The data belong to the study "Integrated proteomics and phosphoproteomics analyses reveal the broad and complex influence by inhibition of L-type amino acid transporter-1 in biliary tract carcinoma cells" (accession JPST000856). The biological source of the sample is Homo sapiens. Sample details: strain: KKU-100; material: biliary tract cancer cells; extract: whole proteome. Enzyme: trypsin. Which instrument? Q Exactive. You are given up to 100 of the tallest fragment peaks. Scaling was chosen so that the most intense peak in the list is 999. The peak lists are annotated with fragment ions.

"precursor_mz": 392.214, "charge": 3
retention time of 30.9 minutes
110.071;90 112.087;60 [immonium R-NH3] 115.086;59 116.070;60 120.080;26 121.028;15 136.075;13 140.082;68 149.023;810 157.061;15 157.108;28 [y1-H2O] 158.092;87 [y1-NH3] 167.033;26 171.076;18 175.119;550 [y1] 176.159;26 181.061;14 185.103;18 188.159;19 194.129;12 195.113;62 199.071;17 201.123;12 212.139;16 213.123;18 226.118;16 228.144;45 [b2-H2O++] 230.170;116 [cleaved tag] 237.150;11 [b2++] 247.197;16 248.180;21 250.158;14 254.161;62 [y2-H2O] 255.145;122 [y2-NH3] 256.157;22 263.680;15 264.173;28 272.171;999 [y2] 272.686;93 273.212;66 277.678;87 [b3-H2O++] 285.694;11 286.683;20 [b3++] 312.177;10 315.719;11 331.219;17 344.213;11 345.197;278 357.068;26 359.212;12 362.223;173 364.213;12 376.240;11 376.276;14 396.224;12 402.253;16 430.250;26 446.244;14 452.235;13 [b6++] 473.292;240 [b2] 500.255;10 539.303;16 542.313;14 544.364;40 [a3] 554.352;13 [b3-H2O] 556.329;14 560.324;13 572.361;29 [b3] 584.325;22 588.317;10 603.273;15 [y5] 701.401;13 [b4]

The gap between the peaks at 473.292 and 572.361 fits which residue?
The residue matching the gap of 99.069 is valine (V), residue mass 99.068.

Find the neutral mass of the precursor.
1173.620 Da, from (m/z − 1.00728) × 3.

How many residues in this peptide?
Its length is 8 residues.

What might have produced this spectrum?
DK(tmt)VESDPR
Match probability: 0.90

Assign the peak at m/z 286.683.
m/z 286.683 is due to b3++, that is, the first 3 residues (DKV), charge 2+.

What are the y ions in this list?
y1, y2 and y5.